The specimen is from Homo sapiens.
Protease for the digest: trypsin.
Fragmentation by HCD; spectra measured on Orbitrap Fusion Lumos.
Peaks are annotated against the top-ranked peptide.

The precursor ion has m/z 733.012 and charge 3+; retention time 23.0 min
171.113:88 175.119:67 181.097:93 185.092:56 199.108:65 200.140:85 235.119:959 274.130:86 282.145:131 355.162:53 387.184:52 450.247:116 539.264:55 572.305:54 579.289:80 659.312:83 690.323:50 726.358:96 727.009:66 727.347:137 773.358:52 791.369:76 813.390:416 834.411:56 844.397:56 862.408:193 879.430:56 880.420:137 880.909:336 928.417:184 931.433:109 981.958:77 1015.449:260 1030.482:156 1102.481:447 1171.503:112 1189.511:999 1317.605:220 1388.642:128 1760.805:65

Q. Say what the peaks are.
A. y1 +R 175.12, y3 +QF 450.25, y4 +E 579.29, y5 +F 726.36, y6 +S 813.39, y7 +D 928.42, y8 +S 1015.45, y9 +S 1102.48, y10 +S 1189.51, y11 +K 1317.61, y11++ 659.31, y12 +A 1388.64, y16 1760.81, y16++ 880.91, y17++ +T 931.43, y18++ +T 981.96, y19++ +P 1030.48, b2 +HP 235.12, b9 880.42, y10-H2O 1171.50, b7-H2O 690.32, b8-H2O 791.37, b9-H2O 862.41, precursor-H2O+++ 727.01, int PT-CO 171.11, int PT-H2O 181.10, int PS 185.09, int PT 199.11, int AK 200.14, int PSSTAK 572.31, precursor-H2O+++ iso1 727.35

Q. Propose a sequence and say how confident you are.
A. HPTTPSSTAKSSSDSFEQFR
Probability correct: 0.99

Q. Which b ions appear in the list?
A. b2 and b9.

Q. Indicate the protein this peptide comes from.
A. Bromodomain-containing protein 4 (BRD4, O60885), residues 1209 to 1228.

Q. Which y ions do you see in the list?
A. y1, y3, y4, y5, y6, y7, y8, y9, y10, y11, y12, y16, y17, y18 and y19.